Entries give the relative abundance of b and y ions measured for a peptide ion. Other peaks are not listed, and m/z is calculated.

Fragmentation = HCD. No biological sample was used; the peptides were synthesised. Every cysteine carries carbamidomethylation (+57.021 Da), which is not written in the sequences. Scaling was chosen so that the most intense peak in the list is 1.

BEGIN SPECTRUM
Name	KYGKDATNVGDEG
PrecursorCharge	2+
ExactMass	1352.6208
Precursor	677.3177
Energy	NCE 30
mass	height	Ion
205.082	0.224	y(2)
292.166	0.143	b(2)
320.109	0.163	y(3)
377.130	0.163	y(4)
439.722	0.122	b(8)++
476.199	0.163	y(5)
477.282	0.102	b(4)
489.256	0.204	b(9)++
517.767	0.122	b(10)++
575.280	1.000	b(11)++
639.802	0.306	b(12)++
764.394	0.184	b(7)
878.437	0.265	b(8)
977.505	0.469	b(9)
1034.526	0.184	b(10)
1062.470	0.163	y(11)
1149.553	0.286	b(11)
1225.533	0.245	y(12)
END SPECTRUM

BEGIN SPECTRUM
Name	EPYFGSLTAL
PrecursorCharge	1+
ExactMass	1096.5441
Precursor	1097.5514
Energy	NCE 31
mass	height	Ion
227.103	0.346	b(2)
390.166	0.885	b(3)
537.234	0.846	b(4)
594.256	0.500	b(5)
681.288	1.000	b(6)
708.393	0.461	y(7)
794.372	0.769	b(7)
895.420	0.346	b(8)
END SPECTRUM

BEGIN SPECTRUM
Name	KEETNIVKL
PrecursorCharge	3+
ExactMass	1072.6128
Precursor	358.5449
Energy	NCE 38
mass	height	Ion
132.102	0.280	y(1)
258.145	0.240	b(2)
260.197	1.000	y(2)
359.265	0.240	y(3)
387.187	0.080	b(3)
488.235	0.120	b(4)
602.278	0.080	b(5)
END SPECTRUM

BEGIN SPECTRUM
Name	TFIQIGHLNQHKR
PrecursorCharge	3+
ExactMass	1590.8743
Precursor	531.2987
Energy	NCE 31
mass	height	Ion
175.119	0.130	y(1)
249.123	0.430	b(2)
303.214	0.040	y(2)
362.207	0.040	b(3)
398.233	0.020	y(6)++
440.273	0.040	y(3)
466.762	0.100	y(7)++
490.266	0.020	b(4)
495.273	0.280	y(8)++
551.815	0.380	y(9)++
568.331	0.040	y(4)
615.844	0.300	y(10)++
672.386	1.000	y(11)++
682.374	0.110	y(5)
745.921	0.070	y(12)++
795.458	0.090	y(6)
932.517	0.030	y(7)
989.539	0.090	y(8)
1102.623	0.050	y(9)
END SPECTRUM

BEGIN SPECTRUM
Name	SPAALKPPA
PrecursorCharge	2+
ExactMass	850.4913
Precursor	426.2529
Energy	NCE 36
mass	height	Ion
185.092	0.180	b(2)
187.108	0.220	y(2)
256.129	0.100	b(3)
284.160	1.000	y(3)
327.166	0.040	b(4)
382.737	0.050	y(8)++
412.255	0.070	y(4)
440.250	0.010	b(5)
525.340	0.020	y(5)
596.377	0.040	y(6)
667.414	0.040	y(7)
END SPECTRUM